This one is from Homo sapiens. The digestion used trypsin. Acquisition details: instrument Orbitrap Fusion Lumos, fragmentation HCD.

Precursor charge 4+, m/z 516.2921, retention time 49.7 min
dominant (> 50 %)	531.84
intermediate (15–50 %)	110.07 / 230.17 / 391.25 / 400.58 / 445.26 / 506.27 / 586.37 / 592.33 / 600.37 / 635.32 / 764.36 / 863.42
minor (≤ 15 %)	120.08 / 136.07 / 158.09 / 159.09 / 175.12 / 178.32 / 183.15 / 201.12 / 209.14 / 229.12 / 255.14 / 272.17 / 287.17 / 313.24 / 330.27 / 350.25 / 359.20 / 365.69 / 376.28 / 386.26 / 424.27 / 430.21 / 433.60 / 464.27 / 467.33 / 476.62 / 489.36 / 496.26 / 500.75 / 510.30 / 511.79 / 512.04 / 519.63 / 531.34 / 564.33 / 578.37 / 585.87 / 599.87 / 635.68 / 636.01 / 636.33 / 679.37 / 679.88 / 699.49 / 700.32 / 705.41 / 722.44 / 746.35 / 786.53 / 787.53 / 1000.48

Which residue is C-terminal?
Arginine [R].

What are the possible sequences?
[+229.1629]-SQFLK[+229.1629]HVEEFSPR
Match confidence: firm, 99%

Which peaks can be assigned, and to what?
ion	m/z
Imm-H	110.07
Imm-F	120.08
y1-NH3	158.09
y1	175.12
internal VE-CO	201.12
internal VE	229.12
tag ion	230.17
y2-NH3	255.14
y2	272.17
y3	359.20
b6+++	400.58
b7+++	433.60
b2	445.26
b8+++	476.62
y8++	500.75
y4	506.27
precursor-H2O++++	511.79
precursor-NH3++++	512.04
b9+++	519.63
b5++	531.84
a3	564.33
b3	592.33
b6++	600.37
y5	635.32
y9++	679.37
b4	705.41
y6-H2O	746.35
y6	764.36
y7	863.42
y8	1000.48